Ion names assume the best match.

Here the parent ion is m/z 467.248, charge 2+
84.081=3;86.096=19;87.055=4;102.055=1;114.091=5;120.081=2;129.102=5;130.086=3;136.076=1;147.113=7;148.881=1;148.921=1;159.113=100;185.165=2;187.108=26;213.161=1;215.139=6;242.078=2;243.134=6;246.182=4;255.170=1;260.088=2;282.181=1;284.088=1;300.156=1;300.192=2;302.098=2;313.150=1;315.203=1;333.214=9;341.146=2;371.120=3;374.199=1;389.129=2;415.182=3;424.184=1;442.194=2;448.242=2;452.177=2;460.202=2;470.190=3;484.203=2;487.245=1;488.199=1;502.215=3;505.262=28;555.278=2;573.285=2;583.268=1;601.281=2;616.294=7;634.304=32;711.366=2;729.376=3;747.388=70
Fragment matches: 147.113 y(1) +K; 246.182 y(2) +V; 333.214 y(3) +S; 448.242 y(4) +D; 505.262 y(5) +G; 634.304 y(6) +E; 747.388 y(7) +L; 374.199 y(7)^2; 187.108 b(2) +SV; 300.192 b(3) +L; 601.281 b(6) +EGD; 129.102 y(1)-H2O; 130.086 y(1)-NH3; 315.203 y(3)-H2O; 616.294 y(6)-H2O; 729.376 y(7)-H2O; 282.181 b(3)-H2O; 583.268 b(6)-H2O; 159.113 a(2); 573.285 a(6); 185.165 internal VL-CO; 213.161 internal VL; 215.139 internal LE-CO; 242.078 internal GDS-H2O; 243.134 internal LE; 260.088 internal GDS; 284.088 internal EGD-H2O; 300.156 internal LEG; 302.098 internal EGD; 389.129 internal EGDS; 415.182 internal LEGD; 84.081 immonium K-NH3; 86.096 immonium L/I; 102.055 immonium E
Matches:
1) SVLEGDSVK: confident
Molecular formula: C39H68N10O16 | Calculated monoisotopic mass: 932.4815 Da | Matched intensity: 90% | Bond coverage: 7 of 8 | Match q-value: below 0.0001 | From protein: ATP synthase subunit alpha (TGME49_204400, S8F8X7) | Location: 132-140 | Species: Toxoplasma gondii | Order not fixed by the main ion series: S1-V2

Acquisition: Organism of origin: Toxoplasma gondii ME49. Sample conditions: strain: ME49; extract: in-gel tryptic digest. Digestion was done with trypsin. The data come from Orbitrap Eclipse.